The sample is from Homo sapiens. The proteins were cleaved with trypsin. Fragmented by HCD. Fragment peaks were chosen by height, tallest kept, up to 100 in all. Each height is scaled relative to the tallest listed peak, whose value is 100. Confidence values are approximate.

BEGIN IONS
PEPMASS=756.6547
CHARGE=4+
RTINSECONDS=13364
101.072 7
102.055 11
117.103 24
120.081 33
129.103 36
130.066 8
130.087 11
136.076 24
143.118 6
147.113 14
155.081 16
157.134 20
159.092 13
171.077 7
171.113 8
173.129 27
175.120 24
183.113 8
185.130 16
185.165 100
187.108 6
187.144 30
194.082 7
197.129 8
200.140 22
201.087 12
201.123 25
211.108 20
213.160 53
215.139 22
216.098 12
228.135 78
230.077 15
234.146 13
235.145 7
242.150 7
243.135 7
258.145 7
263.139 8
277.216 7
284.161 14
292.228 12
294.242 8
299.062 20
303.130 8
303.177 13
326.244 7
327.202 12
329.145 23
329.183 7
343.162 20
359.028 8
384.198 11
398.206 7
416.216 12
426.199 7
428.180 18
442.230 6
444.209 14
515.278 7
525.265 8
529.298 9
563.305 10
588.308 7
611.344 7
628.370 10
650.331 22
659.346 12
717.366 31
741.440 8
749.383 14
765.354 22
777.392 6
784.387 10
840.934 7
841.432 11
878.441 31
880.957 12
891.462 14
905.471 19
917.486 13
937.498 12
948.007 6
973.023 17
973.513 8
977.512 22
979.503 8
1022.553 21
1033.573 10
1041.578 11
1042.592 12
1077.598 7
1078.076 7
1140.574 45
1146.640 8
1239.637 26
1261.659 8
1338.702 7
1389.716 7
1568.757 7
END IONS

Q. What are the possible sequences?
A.
#1 VILSTNIAETSITINDVVYVIDSC(cam)KQK [confident, 99%]

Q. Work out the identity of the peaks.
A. 101.072: imm. Q, 102.055: imm. E, 129.103: y1-H2O, 130.087: y1-NH3, 136.076: imm. Y, 147.113: y1, 185.165: a2, 213.160: b2, 258.145: y2-NH3, 303.130: internal-STN, 326.244: b3, 329.145: internal-NDV, 329.183: internal-TNI, 343.162: internal-IND, 416.216: internal-LSTN, 442.230: internal-INDV, 444.209: internal-TIND, 563.305: y4, 611.344: b6-NH3, 628.370: b6, 650.331: y5, 741.440: b7, 765.354: y6, 784.387: y13++, 840.934: y14++, 841.432: y14++ M+1, 878.441: y7, 891.462: y15++, 948.007: y16++, 977.512: y8, 1042.592: b10, 1140.574: y9, 1239.637: y10, 1338.702: y11

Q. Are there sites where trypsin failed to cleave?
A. After K25; 1 in total.

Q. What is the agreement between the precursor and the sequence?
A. Using the theoretical m/z of 756.6547, one obtains an error of 0.0 ppm.

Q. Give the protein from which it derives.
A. ATP-dependent RNA helicase A (DHX9, Q08211), residues 709 to 735.

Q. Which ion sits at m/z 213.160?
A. That peak, m/z 213.160, is b2: the first 2 residues (VI), charge 1+.